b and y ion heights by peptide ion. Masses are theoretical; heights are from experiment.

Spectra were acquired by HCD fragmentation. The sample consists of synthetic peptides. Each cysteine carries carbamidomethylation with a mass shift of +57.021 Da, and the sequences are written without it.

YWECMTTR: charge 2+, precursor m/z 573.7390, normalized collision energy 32
175.119 5 y1
276.167 3 y2
350.150 18 b2
377.214 6 y3
479.193 2 b3
492.207 2 y7++
508.255 9 y4
668.285 37 y5
797.328 100 y6
983.407 19 y7

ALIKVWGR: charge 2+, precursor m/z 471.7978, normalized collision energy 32
175.119 9 y1
185.128 41 b2
232.140 6 y2
298.213 5 b3
323.195 30 y5++
379.737 26 y6++
418.220 39 y3
426.307 2 b4
436.279 11 y7++
517.288 88 y4
525.376 6 b5
645.383 100 y5
758.467 54 y6
871.551 1 y7

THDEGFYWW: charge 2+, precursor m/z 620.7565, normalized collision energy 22
205.097 70 y1
239.114 1 b2
391.176 34 y2
483.183 1 b4
518.712 11 b8++
540.205 1 b5
554.240 6 y3
687.273 19 b6
850.337 82 b7
1036.416 100 b8

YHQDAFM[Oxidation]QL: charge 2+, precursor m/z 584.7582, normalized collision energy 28
132.102 7 y1
260.160 24 y2
301.130 26 b2
381.664 9 b6++
407.196 14 y3
429.188 9 b3
455.182 33 b7++
519.211 7 b8++
554.264 4 y4
615.252 31 b5
762.321 100 b6
909.356 67 b7
1037.415 20 b8

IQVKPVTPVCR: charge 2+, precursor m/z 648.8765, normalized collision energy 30
175.119 5 y1
242.150 48 b2
341.218 15 b3
414.723 5 y7++
478.771 10 y8++
528.305 3 y9++
531.271 5 y4
592.334 4 y10++
632.318 5 y5
731.387 3 y6
828.440 100 y7
956.535 15 y8
1055.603 15 y9

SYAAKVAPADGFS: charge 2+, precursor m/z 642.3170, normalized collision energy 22
106.050 3 y1
251.103 45 b2
253.118 29 y2
310.140 7 y3
322.140 27 b3
393.177 15 b4
394.719 1 b8++
425.167 9 y4
430.237 2 b9++
487.751 9 b10++
496.204 2 y5
516.261 68 b11++
517.269 3 y11++
521.272 7 b5
589.796 30 b12++
593.257 100 y6
620.340 16 b6
664.294 12 y7
691.377 91 b7
763.362 3 y8
788.430 2 b8
859.467 10 b9
891.457 6 y9
962.494 7 y10
974.494 12 b10
1031.516 80 b11
1033.531 17 y11
1178.584 2 b12

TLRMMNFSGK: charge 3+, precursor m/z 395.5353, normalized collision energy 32
147.113 55 y1
186.124 44 b3++
204.134 82 y2
215.139 9 b2
219.621 4 y4++
251.644 3 b4++
291.166 100 y3
371.240 73 b3
438.235 39 y4
485.733 33 y8++
502.281 33 b4
542.276 27 y9++
552.278 23 y5
633.321 27 b5
683.318 4 y6
747.364 38 b6
814.359 2 y7

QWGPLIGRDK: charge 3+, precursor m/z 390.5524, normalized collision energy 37
147.113 6 y1
159.092 21 Imm-W
238.135 3 y4++
262.140 7 y2
294.677 5 y5++
315.145 4 b2
351.219 2 y6++
372.167 9 b3
399.745 6 y7++
418.241 3 y3
428.256 3 y8++
469.219 3 b4
475.262 100 y4
588.346 81 y5
701.430 35 y6
798.483 2 y7
855.505 3 y8

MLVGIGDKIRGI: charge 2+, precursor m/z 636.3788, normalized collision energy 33
245.132 82 b2
344.200 9 b3
345.224 6 y3
379.730 9 y7++
401.222 20 b4
436.272 10 y8++
458.309 8 y4
464.782 46 y9++
514.317 73 y10++
542.321 2 b10++
570.859 18 y11++
586.404 30 y5
701.430 11 y6
758.452 91 y7
871.536 18 y8
928.557 100 y9
1027.626 60 y10
1140.710 6 y11

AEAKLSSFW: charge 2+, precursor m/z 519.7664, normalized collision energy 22
201.087 32 b2
205.097 99 y1
272.124 3 b3
352.166 13 y2
400.219 2 b4
417.721 2 b8++
439.198 4 y3
484.248 2 y8++
513.303 5 b5
526.230 2 y4
600.335 7 b6
639.314 3 y5
687.367 15 b7
767.409 7 y6
834.436 100 b8
838.446 59 y7
967.488 3 y8

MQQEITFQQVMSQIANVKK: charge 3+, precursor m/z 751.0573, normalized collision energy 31
147.113 15 y1
260.106 100 b2
275.208 31 y2
374.276 12 y3
388.165 26 b3
444.269 7 y8++
488.319 24 y4
509.789 10 y9++
517.208 24 b4
559.356 38 y5
623.353 5 y11++
630.292 24 b5
672.440 25 y6
687.382 11 y12++
731.339 17 b6
760.916 18 y13++
800.499 16 y7
811.440 41 y14++
867.982 26 y15++
878.408 7 b7
887.531 64 y8
932.503 22 y16++
996.533 34 y17++
1006.466 7 b8
1018.571 85 y9
1053.030 6 b18++
1060.562 3 y18++
1117.640 39 y10
1134.525 6 b9
1245.698 27 y11
1373.757 11 y12
1520.825 3 y13
1621.873 4 y14

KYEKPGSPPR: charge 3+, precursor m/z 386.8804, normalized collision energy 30
175.119 13 y1
185.116 5 y3++
272.172 9 y2
292.166 2 b2
305.669 23 y6++
352.192 7 b6++
369.224 29 y3
369.716 23 y7++
421.208 5 b3
434.238 4 y8++
456.257 12 y4
513.278 28 y5
515.769 28 y9++
549.303 3 b4
610.331 100 y6
738.426 5 y7

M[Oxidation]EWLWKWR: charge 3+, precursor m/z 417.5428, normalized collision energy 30
175.119 25 y1
245.150 9 y3++
277.085 2 b2
338.190 16 y4++
361.198 100 y2
394.732 25 y5++
463.165 7 b3
487.772 10 y6++
489.293 77 y3
552.293 4 y7++
675.373 45 y4
788.457 13 y5